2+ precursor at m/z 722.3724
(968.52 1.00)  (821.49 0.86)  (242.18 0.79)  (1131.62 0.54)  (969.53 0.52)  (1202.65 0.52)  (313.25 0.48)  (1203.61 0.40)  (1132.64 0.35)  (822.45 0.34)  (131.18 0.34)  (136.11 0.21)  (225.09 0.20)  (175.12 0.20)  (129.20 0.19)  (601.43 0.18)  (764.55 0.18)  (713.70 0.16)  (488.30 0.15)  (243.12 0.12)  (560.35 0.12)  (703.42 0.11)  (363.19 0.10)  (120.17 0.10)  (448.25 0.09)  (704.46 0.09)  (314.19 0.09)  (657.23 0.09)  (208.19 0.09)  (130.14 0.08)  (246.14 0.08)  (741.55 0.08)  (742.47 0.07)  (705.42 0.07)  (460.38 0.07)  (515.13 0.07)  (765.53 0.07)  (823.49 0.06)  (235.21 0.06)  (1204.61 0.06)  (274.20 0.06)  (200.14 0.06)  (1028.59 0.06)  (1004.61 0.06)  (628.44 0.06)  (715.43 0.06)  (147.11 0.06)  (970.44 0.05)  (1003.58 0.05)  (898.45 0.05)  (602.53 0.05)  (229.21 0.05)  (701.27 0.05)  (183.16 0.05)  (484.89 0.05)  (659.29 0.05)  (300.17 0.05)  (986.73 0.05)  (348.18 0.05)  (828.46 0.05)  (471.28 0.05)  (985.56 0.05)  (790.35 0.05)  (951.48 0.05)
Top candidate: LQAYFGYLNQAR (prob. 0.99)
Formula: C67H98N18O18 | Cleavages seen: 9 of 11 | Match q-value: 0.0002 | Order not fixed by the main ion series: L1-Q2, N9-Q10
Annotation:
(968.52 1.00)[y8]  (821.49 0.86)[y7]  (242.18 0.79)[b2]  (1131.62 0.54)[y9]  (969.53 0.52)[y8+i]  (1202.65 0.52)[y10]  (313.25 0.48)[b3]  (1203.61 0.40)[y10+i]  (1132.64 0.35)[y9+i]  (822.45 0.34)[y7+i]  (131.18 0.34)[?]  (136.11 0.21)[imm. Y]  (225.09 0.20)[b2-NH3]  (175.12 0.20)[y1]  (129.20 0.19)[?]  (601.43 0.18)[y5]  (764.55 0.18)[y6]  (713.70 0.16)[precursor-H2O(2+)]  (488.30 0.15)[y4]  (243.12 0.12)[?]  (560.35 0.12)[?]  (703.42 0.11)[?]  (363.19 0.10)[?]  (120.17 0.10)[imm. F]  (448.25 0.09)[a4]  (704.46 0.09)[?]  (314.19 0.09)[?]  (657.23 0.09)[?]  (208.19 0.09)[?]  (130.14 0.08)[?]  (246.14 0.08)[y2]  (741.55 0.08)[?]  (742.47 0.07)[?]  (705.42 0.07)[?]  (460.38 0.07)[?]  (515.13 0.07)[?]  (765.53 0.07)[y6+i]  (823.49 0.06)[?]  (235.21 0.06)[?]  (1204.61 0.06)[?]  (274.20 0.06)[?]  (200.14 0.06)[?]  (1028.59 0.06)[?]  (1004.61 0.06)[?]  (628.44 0.06)[?]  (715.43 0.06)[?]  (147.11 0.06)[?]  (970.44 0.05)[?]  (1003.58 0.05)[?]  (898.45 0.05)[?]  (602.53 0.05)[y5+i]  (229.21 0.05)[y2-NH3]  (701.27 0.05)[?]  (183.16 0.05)[?]  (484.89 0.05)[y8(2+)]  (659.29 0.05)[?]  (300.17 0.05)[?]  (986.73 0.05)[?]  (348.18 0.05)[?]  (828.46 0.05)[?]  (471.28 0.05)[y4-NH3]  (985.56 0.05)[?]  (790.35 0.05)[?]  (951.48 0.05)[y8-NH3]

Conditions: The proteins underwent trypsin digestion. Spectra were acquired by HCD fragmentation; the instrument was Orbitrap Fusion. MS2 resolution: low (0.5 m/z tolerance).